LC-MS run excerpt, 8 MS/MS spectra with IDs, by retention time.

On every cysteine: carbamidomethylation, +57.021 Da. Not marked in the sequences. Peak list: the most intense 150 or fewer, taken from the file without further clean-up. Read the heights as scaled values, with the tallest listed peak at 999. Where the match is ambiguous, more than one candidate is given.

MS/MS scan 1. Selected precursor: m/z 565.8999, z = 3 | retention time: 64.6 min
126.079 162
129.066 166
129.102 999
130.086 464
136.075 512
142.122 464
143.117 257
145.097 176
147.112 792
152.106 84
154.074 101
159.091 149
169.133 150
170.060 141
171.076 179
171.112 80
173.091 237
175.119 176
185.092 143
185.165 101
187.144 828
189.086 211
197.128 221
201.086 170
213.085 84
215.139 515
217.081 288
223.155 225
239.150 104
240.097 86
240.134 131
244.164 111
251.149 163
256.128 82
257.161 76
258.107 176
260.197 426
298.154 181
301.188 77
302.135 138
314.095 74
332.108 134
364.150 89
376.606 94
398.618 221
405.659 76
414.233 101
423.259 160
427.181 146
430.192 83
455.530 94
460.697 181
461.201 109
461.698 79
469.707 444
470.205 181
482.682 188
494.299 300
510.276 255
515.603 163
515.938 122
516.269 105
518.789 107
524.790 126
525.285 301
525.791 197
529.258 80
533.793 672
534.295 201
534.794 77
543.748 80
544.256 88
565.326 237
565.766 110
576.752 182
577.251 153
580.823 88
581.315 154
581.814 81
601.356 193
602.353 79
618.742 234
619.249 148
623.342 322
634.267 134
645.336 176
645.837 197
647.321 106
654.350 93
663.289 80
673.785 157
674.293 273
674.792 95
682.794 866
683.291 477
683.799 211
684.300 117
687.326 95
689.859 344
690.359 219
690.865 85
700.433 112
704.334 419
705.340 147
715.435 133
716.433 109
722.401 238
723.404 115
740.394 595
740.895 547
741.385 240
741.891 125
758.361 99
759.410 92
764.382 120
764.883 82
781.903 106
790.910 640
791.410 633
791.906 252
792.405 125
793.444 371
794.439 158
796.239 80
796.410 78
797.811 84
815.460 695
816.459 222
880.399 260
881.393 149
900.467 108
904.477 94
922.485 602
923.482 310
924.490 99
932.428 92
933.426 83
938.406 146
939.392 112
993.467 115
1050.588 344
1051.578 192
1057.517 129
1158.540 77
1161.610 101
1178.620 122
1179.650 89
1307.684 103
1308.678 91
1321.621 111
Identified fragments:
- y1 +K, 147.112
- y2 +P, 244.164
- y3 +G, 301.188
- y6 +SCV, 647.321
- y7 +G, 704.334
- y9 +PV, 900.467
- y11^2 +VD(ca), 576.752
- y12^2 +D, 634.267
- y13^2 +P, 682.794
- y13^3, 455.530
- y15^2 +DD, 797.811
- b2 +TD, 217.081
- b3 +D, 332.108
- b7, 796.239
- y1-H2O, 129.102
- y1-NH3, 130.086
- y13-H2O^2, 673.785
- b3-H2O, 314.095
- a2, 189.086
- y11^2 iso1, 577.251
- y13^2 iso1, 683.291
- y13^2 iso2, 683.799
- y13^2 iso3, 684.300
- y7 iso1, 705.340
Plausible peptides:
1. TDDPDVDPVGSCVGPK plus a calcium ion in place of two protons (+37.947 Da), site not determined (prob. 90%)

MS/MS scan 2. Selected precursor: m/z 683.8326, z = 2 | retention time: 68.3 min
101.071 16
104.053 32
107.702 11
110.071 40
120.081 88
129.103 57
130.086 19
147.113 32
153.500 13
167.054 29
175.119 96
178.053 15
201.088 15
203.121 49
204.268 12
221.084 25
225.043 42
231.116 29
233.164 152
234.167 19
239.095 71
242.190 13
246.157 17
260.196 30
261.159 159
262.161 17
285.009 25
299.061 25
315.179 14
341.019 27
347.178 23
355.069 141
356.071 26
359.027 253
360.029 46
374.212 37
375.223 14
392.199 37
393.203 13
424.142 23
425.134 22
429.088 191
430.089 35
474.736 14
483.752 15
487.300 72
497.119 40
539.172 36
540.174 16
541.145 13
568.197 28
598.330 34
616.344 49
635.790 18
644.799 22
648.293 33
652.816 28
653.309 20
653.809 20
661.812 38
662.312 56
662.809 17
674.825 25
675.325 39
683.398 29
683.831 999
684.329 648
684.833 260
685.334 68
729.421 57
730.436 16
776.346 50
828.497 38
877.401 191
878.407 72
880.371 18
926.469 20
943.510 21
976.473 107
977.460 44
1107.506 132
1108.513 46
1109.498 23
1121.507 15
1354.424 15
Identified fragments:
- y1 +R, 175.119
- y2 +A, 246.157
- y3 +Q, 374.212
- y4 +L, 487.300
- y5 +E, 616.344
- y6 +I, 729.421
- y7 +V, 828.497
- y8 +D, 943.510
- b5, 424.142
- b6 +D, 539.172
- b9 +VIE, 880.371
- b11 +LQ, 1121.507
- y5-H2O, 598.330
- a2, 101.071
- precursor-H2O^2, 674.825
- precursor-NH3^2, 675.325
- precursor^2, 683.831
- b6 iso1, 540.174
- precursor^2 iso1, 684.329
- precursor^2 iso2, 684.833
- precursor^2 iso3, 685.334
Plausible peptides:
1. GATGDDVIELQAR, carrying a sodium ion in place of a proton (+21.982 Da) at an undetermined site (prob. 90%)

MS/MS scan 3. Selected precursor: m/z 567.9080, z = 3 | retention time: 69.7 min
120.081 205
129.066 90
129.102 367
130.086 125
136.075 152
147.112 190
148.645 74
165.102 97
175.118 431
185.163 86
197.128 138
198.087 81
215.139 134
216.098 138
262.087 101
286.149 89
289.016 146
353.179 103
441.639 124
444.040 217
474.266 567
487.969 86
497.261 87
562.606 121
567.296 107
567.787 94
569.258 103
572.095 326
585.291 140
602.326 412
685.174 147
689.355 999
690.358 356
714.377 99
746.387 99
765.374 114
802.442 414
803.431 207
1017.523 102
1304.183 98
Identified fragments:
- y1 +R, 175.118
- y4 +GIE, 474.266
- y5 +Q, 602.326
- y6 +S, 689.355
- y7 +L, 802.442
- y9 +SQ, 1017.523
- b2 +M(ox)N, 262.087
- b3 +E(fe), 444.040
- b4 +Q, 572.095
- b5 +I, 685.174
- y2-H2O, 286.149
- y5-NH3, 585.291
- b2-CH4SO, 198.087
- internal SQ, 216.098
- y6 iso1, 690.358
Plausible peptides:
1. M(ox)NEQISQLSQGIER, carrying an iron(III) ion in place of three protons (+52.911 Da) at an undetermined site (prob. 90%)

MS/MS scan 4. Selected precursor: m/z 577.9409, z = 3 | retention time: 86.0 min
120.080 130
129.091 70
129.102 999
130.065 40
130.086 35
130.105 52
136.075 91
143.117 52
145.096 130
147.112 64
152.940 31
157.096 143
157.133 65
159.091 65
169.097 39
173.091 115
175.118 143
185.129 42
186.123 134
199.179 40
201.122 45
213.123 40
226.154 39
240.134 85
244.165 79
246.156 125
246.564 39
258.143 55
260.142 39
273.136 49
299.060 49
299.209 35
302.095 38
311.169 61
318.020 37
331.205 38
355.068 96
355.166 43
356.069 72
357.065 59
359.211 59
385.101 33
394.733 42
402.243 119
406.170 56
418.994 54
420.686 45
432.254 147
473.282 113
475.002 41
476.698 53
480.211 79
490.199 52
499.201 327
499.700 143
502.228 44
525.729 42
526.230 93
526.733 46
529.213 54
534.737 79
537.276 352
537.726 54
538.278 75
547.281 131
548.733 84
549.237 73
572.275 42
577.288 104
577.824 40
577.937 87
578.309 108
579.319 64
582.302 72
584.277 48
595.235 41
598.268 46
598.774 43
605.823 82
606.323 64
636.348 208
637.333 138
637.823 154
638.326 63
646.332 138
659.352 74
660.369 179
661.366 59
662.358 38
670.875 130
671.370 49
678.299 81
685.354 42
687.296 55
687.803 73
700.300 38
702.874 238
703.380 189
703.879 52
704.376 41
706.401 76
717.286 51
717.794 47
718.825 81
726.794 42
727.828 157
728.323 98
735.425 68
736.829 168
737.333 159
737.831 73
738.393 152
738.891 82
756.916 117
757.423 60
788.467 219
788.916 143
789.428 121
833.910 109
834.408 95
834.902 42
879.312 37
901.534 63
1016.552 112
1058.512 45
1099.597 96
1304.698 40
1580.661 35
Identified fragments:
- y1 +R, 175.118
- y2 +A, 246.156
- y5 +GFS, 537.276
- y6 +V, 636.348
- y7 +V, 735.425
- y9^2 +GE(ca), 480.211
- y10^2 +D, 537.726
- y11^2 +D, 595.235
- y13^2 +AL, 687.296
- y14^2 +V, 736.829
- b2 +MK, 260.142
- b3 +V, 359.211
- b9^2, 499.201
- b10^2 +V, 548.733
- b11^2 +V, 598.268
- y10-NH3^2, 529.213
- y13-H2O^2, 678.299
- y14-H2O^2, 727.828
- b9-H2O^2, 490.199
- precursor^3, 577.937
- internal KVA, 299.209
- F immonium, 120.080
- b9^2 iso1, 499.700
- y5 iso1, 538.278
- b10^2 iso1, 549.237
- b11^2 iso1, 598.774
- y13^2 iso1, 687.803
- y14-H2O^2 iso1, 728.323
- y14^2 iso1, 737.333
- y14^2 iso2, 737.831
Plausible peptides:
1. MKVALDDGEVVGFSAR, carrying a calcium ion in place of two protons (+37.947 Da) at an undetermined site (prob. 90%)

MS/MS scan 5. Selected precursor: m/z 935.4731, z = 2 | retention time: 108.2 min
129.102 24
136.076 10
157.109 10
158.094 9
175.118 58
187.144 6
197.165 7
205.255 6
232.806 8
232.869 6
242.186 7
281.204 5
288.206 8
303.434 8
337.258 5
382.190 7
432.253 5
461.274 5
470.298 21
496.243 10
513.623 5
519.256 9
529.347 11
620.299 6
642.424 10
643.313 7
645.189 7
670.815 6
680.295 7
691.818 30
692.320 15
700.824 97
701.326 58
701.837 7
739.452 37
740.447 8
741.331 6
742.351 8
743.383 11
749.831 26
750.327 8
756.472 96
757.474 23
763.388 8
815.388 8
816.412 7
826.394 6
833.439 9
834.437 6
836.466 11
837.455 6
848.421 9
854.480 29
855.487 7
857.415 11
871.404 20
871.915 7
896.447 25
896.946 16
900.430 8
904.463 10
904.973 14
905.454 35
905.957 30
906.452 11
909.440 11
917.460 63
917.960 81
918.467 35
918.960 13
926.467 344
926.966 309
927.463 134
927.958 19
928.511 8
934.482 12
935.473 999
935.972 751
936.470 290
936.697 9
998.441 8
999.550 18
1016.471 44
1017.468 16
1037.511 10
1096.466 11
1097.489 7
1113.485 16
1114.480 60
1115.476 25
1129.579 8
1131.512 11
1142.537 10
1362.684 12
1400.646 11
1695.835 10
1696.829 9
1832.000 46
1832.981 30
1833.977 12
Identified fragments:
- y1 +R, 175.118
- y2 +L, 288.206
- y5 +GAL, 529.347
- y6 +I, 642.424
- y7 +N, 756.472
- y8 +D(ca), 909.440
- y10 +AG, 1037.511
- y10^2, 519.256
- y13 +YAE, 1400.646
- y13^2, 700.824
- b2 +KL, 242.186
- b4 +LD, 470.298
- b7 +YAE, 833.439
- b8 +A, 904.463
- b10 +GD(ca), 1114.480
- b16, 1695.835
- b16^2, 848.421
- y1-H2O, 157.109
- y1-NH3, 158.094
- y7-NH3, 739.452
- y13-H2O^2, 691.818
- y14-NH3^2, 749.831
- b3-H2O, 337.258
- b7-NH3, 816.412
- b10-H2O, 1096.466
- precursor-H2O^2, 926.467
- precursor^2, 935.473
- Y immonium, 136.076
- y13-H2O^2 iso1, 692.320
- y13^2 iso1, 701.326
- y14-NH3^2 iso1, 750.327
- y7 iso1, 757.474
- b7 iso1, 834.437
- precursor-H2O^2 iso1, 926.966
- precursor-H2O^2 iso2, 927.463
- precursor-H2O^2 iso3, 927.958
- precursor^2 iso1, 935.972
- precursor^2 iso2, 936.470
- b10 iso1, 1115.476
- b16 iso1, 1696.829
Plausible peptides:
1. KLLDYAEAGDNIGALLR with a calcium ion in place of two protons (+37.947 Da) (unlocalised) (prob. 90%)

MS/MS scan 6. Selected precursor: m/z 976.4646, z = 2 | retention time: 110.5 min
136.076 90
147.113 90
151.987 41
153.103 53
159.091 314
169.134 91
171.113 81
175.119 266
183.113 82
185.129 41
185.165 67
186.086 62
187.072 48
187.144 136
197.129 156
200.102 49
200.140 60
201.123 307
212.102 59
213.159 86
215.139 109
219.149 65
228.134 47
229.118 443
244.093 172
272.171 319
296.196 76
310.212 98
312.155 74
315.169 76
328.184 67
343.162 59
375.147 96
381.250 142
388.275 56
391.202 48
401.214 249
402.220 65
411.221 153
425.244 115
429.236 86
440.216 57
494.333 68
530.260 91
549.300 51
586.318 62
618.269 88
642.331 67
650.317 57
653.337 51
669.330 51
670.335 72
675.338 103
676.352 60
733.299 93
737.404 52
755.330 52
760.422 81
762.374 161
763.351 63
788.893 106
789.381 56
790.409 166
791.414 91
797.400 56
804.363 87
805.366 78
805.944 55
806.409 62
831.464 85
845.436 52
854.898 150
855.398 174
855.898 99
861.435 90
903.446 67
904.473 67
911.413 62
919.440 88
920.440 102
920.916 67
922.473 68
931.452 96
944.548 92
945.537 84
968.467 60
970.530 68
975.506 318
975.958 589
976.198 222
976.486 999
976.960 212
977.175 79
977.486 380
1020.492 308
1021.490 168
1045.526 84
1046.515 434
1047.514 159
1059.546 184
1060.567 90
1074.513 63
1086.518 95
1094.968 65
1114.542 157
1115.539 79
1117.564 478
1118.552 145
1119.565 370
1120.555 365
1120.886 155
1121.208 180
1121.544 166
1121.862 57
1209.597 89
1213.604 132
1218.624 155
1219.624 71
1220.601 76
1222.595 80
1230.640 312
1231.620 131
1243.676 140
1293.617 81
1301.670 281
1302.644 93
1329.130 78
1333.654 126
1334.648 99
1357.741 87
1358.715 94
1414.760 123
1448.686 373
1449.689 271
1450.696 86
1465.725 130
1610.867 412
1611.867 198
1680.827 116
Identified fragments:
- y1 +R, 175.119
- y3 +PE, 401.214
- y4 +E, 530.260
- y6 +FL, 790.409
- y7 +E, 919.440
- y8 +T, 1020.492
- y9 +V, 1119.565
- y10 +V, 1218.624
- y11 +D, 1333.654
- y12 +D, 1448.686
- y13^2 +K, 788.893
- b3 +MGW, 375.147
- b5 +KD, 618.269
- b6 +D, 733.299
- precursor^2, 975.958
- internal VVTE, 429.236
- W immonium, 159.091
- y3 iso1, 402.220
- y6 iso1, 791.414
- y7 iso1, 920.440
- y8 iso1, 1021.490
- y10 iso1, 1219.624
- y11 iso1, 1334.648
- y12 iso1, 1449.689
- y12 iso2, 1450.696
Plausible peptides:
1. MGWKDDVVTEFLEPER picked at isotope +1 (prob. 99%)

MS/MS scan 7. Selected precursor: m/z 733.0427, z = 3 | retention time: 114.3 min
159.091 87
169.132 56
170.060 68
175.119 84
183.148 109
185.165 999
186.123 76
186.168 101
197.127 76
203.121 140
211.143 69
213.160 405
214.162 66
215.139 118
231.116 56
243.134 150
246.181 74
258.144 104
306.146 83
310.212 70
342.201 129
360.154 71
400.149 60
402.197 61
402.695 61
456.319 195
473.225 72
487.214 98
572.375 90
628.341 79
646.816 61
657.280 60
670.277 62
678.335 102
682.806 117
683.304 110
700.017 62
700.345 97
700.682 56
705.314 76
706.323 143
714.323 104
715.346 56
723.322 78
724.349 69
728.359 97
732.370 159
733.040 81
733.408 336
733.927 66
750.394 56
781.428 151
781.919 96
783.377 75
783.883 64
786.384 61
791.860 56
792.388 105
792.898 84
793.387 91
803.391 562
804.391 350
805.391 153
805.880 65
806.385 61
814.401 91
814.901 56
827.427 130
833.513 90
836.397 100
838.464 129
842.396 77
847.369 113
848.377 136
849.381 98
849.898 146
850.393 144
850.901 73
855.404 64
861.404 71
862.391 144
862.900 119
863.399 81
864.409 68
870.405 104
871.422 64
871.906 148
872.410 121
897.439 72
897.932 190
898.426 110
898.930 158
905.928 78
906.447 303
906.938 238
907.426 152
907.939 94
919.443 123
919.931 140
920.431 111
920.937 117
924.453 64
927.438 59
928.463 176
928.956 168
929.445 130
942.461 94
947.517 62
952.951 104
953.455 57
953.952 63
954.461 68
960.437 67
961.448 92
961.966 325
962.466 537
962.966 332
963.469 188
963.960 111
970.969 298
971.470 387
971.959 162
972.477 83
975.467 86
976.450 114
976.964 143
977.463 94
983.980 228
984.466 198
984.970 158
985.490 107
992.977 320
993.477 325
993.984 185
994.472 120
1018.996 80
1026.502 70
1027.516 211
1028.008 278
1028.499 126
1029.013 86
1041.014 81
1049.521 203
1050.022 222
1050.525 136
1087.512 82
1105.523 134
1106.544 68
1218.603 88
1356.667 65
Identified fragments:
- y2 +VK, 246.181
- y4 +PL, 456.319
- y7 +LYT, 833.513
- y11^2, 700.345
- y13^2 +EV, 814.401
- y14^2 +D, 871.906
- y15^2 +L, 928.463
- y16^2 +E, 992.977
- y17^2 +L, 1049.521
- y17^3, 700.017
- b2 +VL, 213.160
- b3 +E, 342.201
- b11^2, 682.806
- b15^2, 919.931
- b16^2 +L, 976.450
- y13-NH3^2, 805.880
- y15-H2O^2, 919.443
- y16-H2O^2, 983.980
- y16-NH3^2, 984.466
- y17-NH3^2, 1041.014
- b14-H2O^2, 862.391
- a2, 185.165
- precursor^3, 733.040
- internal PLV, 310.212
- a2 iso1, 186.168
- b2 iso1, 214.162
- b11^2 iso1, 683.304
- y13-NH3^2 iso1, 806.385
- y13^2 iso1, 814.901
- b14-H2O^2 iso1, 862.900
- b14-H2O^2 iso2, 863.399
- y14^2 iso1, 872.410
- b15^2 iso1, 920.431
- b15^2 iso2, 920.937
- y16-NH3^2 iso1, 984.970
- y16^2 iso1, 993.477
- y16^2 iso2, 993.984
- y17^2 iso1, 1050.022
- y17^2 iso2, 1050.525
Plausible peptides:
1. VLELDEVHIYDLYTPLVK with a calcium ion in place of two protons (+37.947 Da); the site is not settled (prob. 90%)

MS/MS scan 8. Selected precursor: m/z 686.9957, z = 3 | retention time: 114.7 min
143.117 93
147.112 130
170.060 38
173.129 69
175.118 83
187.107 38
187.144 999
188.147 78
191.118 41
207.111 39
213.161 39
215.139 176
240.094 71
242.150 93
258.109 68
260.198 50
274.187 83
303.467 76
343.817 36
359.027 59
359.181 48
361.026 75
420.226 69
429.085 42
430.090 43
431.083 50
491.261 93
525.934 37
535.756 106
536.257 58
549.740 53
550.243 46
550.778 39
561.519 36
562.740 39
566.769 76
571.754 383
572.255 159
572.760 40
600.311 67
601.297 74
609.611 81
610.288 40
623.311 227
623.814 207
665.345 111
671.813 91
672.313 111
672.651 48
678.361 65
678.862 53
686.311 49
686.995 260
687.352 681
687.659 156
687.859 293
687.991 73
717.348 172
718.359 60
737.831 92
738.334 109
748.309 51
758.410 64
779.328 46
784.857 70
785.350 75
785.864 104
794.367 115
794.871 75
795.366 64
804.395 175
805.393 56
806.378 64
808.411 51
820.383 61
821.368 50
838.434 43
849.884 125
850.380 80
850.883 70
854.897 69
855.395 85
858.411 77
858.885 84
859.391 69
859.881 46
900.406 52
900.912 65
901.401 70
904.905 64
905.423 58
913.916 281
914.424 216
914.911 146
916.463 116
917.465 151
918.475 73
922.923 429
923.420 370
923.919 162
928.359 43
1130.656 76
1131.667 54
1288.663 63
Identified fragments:
- y1 +K, 147.112
- y2 +I, 260.198
- y3 +C, 420.226
- y4 +A, 491.261
- y6 +PE, 717.348
- y6^2, 359.181
- y7 +S, 804.395
- y8 +I, 917.465
- y13^2, 737.831
- y14^2 +L, 794.367
- y15^2 +Q, 858.411
- y16^2 +E, 922.923
- b2 +TI, 215.139
- y14-NH3^2, 785.864
- y15-NH3^2, 849.884
- y16-H2O^2, 913.916
- a2, 187.144
- precursor^3, 686.995
- internal QL, 242.150
- internal EQ, 258.109
- a2 iso1, 188.147
- y13^2 iso1, 738.334
- y14^2 iso1, 794.871
- y14^2 iso2, 795.366
- y7 iso1, 805.393
- y15-NH3^2 iso1, 850.380
- y15-NH3^2 iso2, 850.883
- y16-H2O^2 iso1, 914.424
- y8 iso1, 918.475
- y16^2 iso1, 923.420
- y16^2 iso2, 923.919
Plausible peptides:
1. TIEQLSGFLDISPEACIK, carrying a calcium ion in place of two protons (+37.947 Da) at an undetermined site (prob. 90%)

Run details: The sample under study is from Bacillus atrophaeus ATCC 9372. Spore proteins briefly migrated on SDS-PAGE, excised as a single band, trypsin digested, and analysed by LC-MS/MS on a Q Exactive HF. Recorded for this sample: strain: ATCC 9372; material: spores; extract: SDS-PAGE single band, trypsin digest. Proteolytic enzyme: trypsin. The mass spectrometer used for acquisition was Q Exactive HF.